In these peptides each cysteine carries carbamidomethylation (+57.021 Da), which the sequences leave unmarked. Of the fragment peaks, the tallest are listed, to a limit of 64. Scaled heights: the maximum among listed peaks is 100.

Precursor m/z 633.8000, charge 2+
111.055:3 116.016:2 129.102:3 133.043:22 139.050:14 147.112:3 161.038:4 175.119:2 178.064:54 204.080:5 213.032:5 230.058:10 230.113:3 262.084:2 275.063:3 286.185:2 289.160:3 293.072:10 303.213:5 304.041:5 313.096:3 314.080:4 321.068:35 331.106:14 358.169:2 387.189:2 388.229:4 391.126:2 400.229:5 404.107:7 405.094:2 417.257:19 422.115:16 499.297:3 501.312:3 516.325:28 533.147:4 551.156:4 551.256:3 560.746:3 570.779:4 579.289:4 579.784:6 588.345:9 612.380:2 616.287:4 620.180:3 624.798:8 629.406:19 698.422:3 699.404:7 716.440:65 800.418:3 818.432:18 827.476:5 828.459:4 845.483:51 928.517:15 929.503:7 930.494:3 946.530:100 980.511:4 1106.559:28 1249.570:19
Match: CCTMWPKKR
Certainty: 0.98
Elemental formula: C53H87N17O13S3
Monoisotopic mass: 1265.5831 Da
Intensity explained: 44%
Bond coverage: 5 of 8
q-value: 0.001
Measured neutral mass: 1265.585 Da
Residues the ladder does not order: M4-K7
Peaks accounted for: 133.043: a1; 175.119: y1; 262.084: int(CT); 286.185: y2-NH3; 293.072: a2; 303.213: y2; 321.068: b2; 404.107: b3-H2O; 422.115: b3; 624.798: precursor-H2O^2; 828.459: y6-NH3; 845.483: y6; 928.517: y7-H2O; 929.503: y7-NH3; 946.530: y7; 1106.559: y8

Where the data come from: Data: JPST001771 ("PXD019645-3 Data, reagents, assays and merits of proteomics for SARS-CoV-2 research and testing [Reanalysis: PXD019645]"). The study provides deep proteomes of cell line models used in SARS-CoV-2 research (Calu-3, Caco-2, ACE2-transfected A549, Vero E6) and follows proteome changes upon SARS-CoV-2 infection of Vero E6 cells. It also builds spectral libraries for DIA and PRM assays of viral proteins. Experimental condition: material: cells. The digest was prepared with trypsin. Recorded on Orbitrap Fusion Lumos.